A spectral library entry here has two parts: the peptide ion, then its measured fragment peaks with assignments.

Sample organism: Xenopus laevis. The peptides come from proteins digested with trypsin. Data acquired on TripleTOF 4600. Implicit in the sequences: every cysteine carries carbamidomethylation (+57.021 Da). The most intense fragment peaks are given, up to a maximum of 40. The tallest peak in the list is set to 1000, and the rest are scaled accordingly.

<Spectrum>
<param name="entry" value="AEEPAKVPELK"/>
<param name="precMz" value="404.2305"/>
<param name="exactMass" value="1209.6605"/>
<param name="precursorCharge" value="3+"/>
<mz_values>201.086 213.155 243.653 246.167 251.094 260.195 279.096 317.205 349.194 350.137 357.240 398.218 480.282 486.293 523.284 533.289 570.331 595.313 618.346 623.305 625.325 694.375 696.350 708.411 713.472 733.385 752.395 784.503 788.390 847.486 881.563 992.594 1010.601 1121.651 1210.689</mz_values>
<intensity_values>124 140 93 66 97 264 159 62 62 163 62 63 124 388 78 482 176 915 31 31 175 31 47 574 78 31 62 78 93 31 274 288 234 129 1000</intensity_values>
<assignment>"b2" "" "y4++" "" "" "y2" "" "" "" "" "y6++" "p-H2O+++" "" "y4" "" "" "y10++" "" "" "" "" "" "" "" "y6" "" "" "y7" "" "" "y8" "y9-H2O" "y9" "y10-H2O" "p"</assignment>
</Spectrum>
P(correct): 99%

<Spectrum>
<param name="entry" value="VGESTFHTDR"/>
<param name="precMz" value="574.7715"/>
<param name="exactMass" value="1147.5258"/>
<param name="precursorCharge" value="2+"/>
<mz_values>274.112 285.134 286.140 290.148 300.120 329.163 339.137 357.148 373.183 388.691 391.195 414.203 438.194 493.224 510.253 511.226 528.251 528.266 558.262 658.313 675.323 732.343 758.358 776.373 819.377 827.379 845.404 863.403 863.407 875.403 974.432 974.446 992.446 992.461 1013.446 1031.461 1049.472 1112.514 1130.526 1148.538</mz_values>
<intensity_values>19 25 38 17 15 24 15 21 30 21 140 21 21 17 21 21 252 30 18 34 297 17 57 140 15 24 16 116 290 17 41 74 78 79 45 82 514 41 106 1000</intensity_values>
<assignment>"" "internal FH" "b3" "y2" "" "y5-H2O++" "" "" "y3-H2O" "y6++" "y3" "" "" "" "" "y4-NH3" "y4" "" "" "" "y5" "" "b7" "y6" "" "" "y7-H2O" "y7" "" "" "b9" "" "y8" "" "" "y9-H2O" "y9" "" "" "p"</assignment>
</Spectrum>
P(correct): 99%

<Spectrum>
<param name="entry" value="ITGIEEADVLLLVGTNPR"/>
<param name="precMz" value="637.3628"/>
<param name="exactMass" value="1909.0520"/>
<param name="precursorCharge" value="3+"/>
<mz_values>255.147 272.171 369.187 386.215 445.166 487.265 521.282 526.269 544.286 583.290 601.296 625.344 643.358 657.317 670.353 714.362 716.317 738.424 756.443 770.378 797.371 815.393 827.437 829.399 869.528 883.466 900.474 910.466 928.473 940.520 982.613 996.548 1023.557 1041.552 1154.642 1154.649 1168.685 1199.669 1267.719 1267.730</mz_values>
<intensity_values>125 106 46 62 37 189 61 96 1000 37 52 97 741 46 38 65 68 43 413 41 38 94 42 180 215 43 53 72 412 46 62 43 79 336 53 144 38 36 41 50</intensity_values>
<assignment>"y2-NH3" "y2" "y3-NH3" "y3" "" "y4" "" "y5-H2O" "y5" "" "" "y6-H2O" "y6" "" "" "b7" "" "y7-H2O" "y7" "" "" "" "" "b8" "y8" "" "a9" "b9-H2O" "b9" "" "y9" "" "b10-H2O" "b10" "b11" "" "" "" "b12" "y12"</assignment>
</Spectrum>
P(correct): 99%